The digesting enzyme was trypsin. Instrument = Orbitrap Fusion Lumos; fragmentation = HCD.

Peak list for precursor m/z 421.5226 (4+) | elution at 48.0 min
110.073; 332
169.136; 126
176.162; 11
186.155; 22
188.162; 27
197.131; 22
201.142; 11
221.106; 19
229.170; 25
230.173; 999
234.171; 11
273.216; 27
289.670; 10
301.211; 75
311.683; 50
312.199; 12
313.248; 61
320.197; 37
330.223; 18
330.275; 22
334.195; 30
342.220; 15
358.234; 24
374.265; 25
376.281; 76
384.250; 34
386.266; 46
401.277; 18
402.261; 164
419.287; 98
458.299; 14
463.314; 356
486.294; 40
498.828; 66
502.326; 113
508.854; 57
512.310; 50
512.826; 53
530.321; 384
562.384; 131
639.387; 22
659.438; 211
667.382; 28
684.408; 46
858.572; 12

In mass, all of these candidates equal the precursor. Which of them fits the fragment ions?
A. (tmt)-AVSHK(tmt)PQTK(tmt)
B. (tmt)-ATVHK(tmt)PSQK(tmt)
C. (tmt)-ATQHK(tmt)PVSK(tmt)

(C)
For the b and y ions, the match counts are 2 for A, 3 for B and 13 for C.

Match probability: 99%
Ion assignments: 110.07 [imm(H)], 169.14 [internal PV-CO], 197.13 [internal PV], 230.17 [intact tag], 273.22 [a1], 301.21 [b1], 330.22 [y4²⁺], 334.20 [b4²⁺], 342.22 [b5³⁺], 374.27 [a2], 376.28 [y1], 384.25 [b2-H2O], 402.26 [b2], 463.31 [y2], 502.33 [a3], 508.85 [y5²⁺], 512.31 [b3-H2O], 512.83 [b5²⁺], 530.32 [b3], 562.38 [y3], 639.39 [a4], 659.44 [y4], 667.38 [b4]